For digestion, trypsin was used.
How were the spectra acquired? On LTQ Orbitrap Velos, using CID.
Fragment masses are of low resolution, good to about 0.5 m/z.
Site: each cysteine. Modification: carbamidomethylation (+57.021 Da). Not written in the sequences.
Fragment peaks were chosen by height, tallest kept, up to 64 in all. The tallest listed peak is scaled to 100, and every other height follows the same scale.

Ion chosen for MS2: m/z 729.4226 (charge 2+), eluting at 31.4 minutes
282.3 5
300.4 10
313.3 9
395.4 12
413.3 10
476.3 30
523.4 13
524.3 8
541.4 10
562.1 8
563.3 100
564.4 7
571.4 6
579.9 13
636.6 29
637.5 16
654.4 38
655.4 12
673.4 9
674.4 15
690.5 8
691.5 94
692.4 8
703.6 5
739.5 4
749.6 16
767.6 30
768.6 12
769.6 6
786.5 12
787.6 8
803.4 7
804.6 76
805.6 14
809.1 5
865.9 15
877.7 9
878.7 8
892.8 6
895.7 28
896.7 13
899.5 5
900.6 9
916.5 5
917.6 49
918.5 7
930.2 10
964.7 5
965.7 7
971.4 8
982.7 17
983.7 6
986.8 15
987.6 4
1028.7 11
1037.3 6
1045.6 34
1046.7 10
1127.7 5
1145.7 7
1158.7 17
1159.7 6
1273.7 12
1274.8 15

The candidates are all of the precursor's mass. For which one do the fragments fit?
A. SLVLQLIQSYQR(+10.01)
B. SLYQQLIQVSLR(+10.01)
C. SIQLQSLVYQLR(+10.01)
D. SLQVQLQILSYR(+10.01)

A, SLVLQLIQSYQR(+10.01). The number of matched b and y ions is 19 for A, 1 for B, 1 for C and 2 for D.

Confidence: 0.99
Identified fragments: b_3-18 282.3, b_3 300.4, y_2 313.3, b_4-18 395.4, b_4 413.3, y_3 476.3, b_5-18 or y_8^2+ 523.4, b_5 541.4, y_4 563.3, y_4 M+1 564.4, y_9^2+ 579.9, b_6-18 636.6, b_6-18 M+1 637.5, b_6 654.4, b_6 M+1 655.4, y_5-18 673.4, y_5-17 674.4, y_5 691.5, y_5 M+1 692.4, a_7 739.5, b_7-18 749.6, b_7 767.6, b_7 M+1 768.6, y_6-18 786.5, y_6 804.6, y_6 M+1 805.6, b_8 895.7, b_8 M+1 896.7, y_7-18 899.5, y_7-17 900.6, y_7 917.6, y_7 M+1 918.5, b_9-18 964.7, b_9-17 965.7, b_9 982.7, b_9 M+1 983.7, y_8-17 1028.7, y_8 1045.6, y_8 M+1 1046.7, b_10-18 1127.7, b_10 1145.7, y_9 1158.7, y_9 M+1 1159.7, b_11 1273.7